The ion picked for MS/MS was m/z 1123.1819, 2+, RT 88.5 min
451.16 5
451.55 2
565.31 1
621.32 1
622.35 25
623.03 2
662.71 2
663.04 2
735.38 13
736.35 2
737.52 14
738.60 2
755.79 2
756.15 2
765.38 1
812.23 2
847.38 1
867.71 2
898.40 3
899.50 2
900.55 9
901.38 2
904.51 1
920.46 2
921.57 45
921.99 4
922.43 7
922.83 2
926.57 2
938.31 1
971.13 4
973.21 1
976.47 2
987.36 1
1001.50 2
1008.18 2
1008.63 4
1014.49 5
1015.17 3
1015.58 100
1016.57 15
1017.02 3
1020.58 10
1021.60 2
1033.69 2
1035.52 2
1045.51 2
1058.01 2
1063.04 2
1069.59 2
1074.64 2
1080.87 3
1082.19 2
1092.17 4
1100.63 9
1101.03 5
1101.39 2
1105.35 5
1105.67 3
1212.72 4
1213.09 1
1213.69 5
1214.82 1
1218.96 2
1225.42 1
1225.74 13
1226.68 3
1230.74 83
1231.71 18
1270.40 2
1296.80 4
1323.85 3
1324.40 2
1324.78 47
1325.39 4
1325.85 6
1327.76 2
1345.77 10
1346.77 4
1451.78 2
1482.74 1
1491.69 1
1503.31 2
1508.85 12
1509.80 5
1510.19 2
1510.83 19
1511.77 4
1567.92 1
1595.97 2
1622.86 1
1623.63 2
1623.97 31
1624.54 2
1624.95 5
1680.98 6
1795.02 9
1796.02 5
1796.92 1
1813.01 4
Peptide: [TMTpro]-K[TMTpro]YDPLVWLGNK[TMTpro]
Match confidence: almost certain, 99%
Mods: a TMTpro tag on the N-terminus, a TMTpro tag on K1 and a TMTpro tag on K11
Elemental formula: C88[13C]21H172N18[15N]6O25
Calculated mass: 2244.3452 Da
Error: +1.8 ppm
Bond coverage: 9 of 10
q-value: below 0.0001
Organism: Streptomyces formicae
Measured neutral mass: 2244.349 Da
Order not shown by the fragments: P4-L5
Ions assigned: 1015.58 [b3] | 1230.74 [y8] | 1324.78 [b6] | 921.57 [y5] | 1623.97 [b8] | 622.35 [y3] | 1510.83 [b7] | 1231.71 [y8 iso1] | 1016.57 [b3 iso1] | 737.52 [b1] | 735.38 [y4] | 1225.74 [b5] | 1508.85 [y10] | 1020.58 [y6] | 1345.77 [y9] | 1795.02 [b10] | 900.55 [b2] | 1680.98 [b9] | 1213.69 [y8-NH3] | 1509.80 [y10 iso1] | 451.16 [y1] | 1796.02 [b10 iso1] | 1296.80 [a6] | 1212.72 [y8-H2O] | 1346.77 [y9 iso1] | 1511.77 [b7 iso1] | 1226.68 [b5 iso1] | 1595.97 [a8] | 738.60 [b1 iso1] | 736.35 [y4 iso1] | 1021.60 [y6 iso1] | 901.38 [b2 iso1] | 1214.82 [y8-NH3 iso1]

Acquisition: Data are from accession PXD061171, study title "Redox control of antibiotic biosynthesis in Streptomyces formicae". The sample originates from Streptomyces formicae. The sample: material: whole-cell biomass; medium: SFM agar; time: 5 days growth. The digestion used trypsin. Fragmentation by CID; spectra measured on Orbitrap Eclipse. Fragment masses are of low resolution, good to about 0.5 m/z.